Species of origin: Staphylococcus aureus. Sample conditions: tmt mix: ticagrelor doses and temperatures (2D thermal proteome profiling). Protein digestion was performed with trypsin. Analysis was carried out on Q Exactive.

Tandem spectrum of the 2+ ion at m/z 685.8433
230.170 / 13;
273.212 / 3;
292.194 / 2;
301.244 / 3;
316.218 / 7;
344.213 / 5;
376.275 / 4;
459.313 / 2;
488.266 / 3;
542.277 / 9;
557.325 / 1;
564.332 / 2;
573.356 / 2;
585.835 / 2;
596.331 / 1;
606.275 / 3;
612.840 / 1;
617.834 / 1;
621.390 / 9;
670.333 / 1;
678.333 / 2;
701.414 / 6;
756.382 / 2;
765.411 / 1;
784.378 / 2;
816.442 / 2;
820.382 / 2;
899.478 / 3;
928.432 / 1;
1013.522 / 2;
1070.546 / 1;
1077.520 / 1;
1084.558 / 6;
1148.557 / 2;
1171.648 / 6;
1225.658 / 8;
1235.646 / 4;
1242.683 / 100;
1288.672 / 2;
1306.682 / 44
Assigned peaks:
* 376.28 = y1
* 765.41 = y4
* 344.21 = b1
* 606.28 = b3
* 459.31 = y2-CH4SO
* 573.36 = y3-CH4SO
* 701.41 = y4-CH4SO
* 816.44 = y5-CH4SO
* 542.28 = b3-CH4SO
* 670.33 = b4-CH4SO
* 784.38 = b5-CH4SO
* 316.22 = a1
* 230.17 = cleaved tag
Candidates, best first:
1. [+229.1629]-NM[+15.9949]DQNM[+15.9949]K[+229.1629]: 0.90
Modified residues: a TMT 6/10/11-plex tag on the N-terminus, oxidation on M2, oxidation on M6 and a TMT 6/10/11-plex tag on K7
Molecular formula: C49[13C]8H97N13[15N]2O19S2
Monoisotopic mass: 1369.6736 Da
Precursor mass error: -1.1 ppm
Cleavages seen: 3 of 6
Protein match: UPF0154 protein SAV1343 (SAV1343, P67290)
Species: Staphylococcus aureus
Precursor neutral mass: 1369.672 Da
Order not fixed by the main ion series: M2-D3, Q4-M6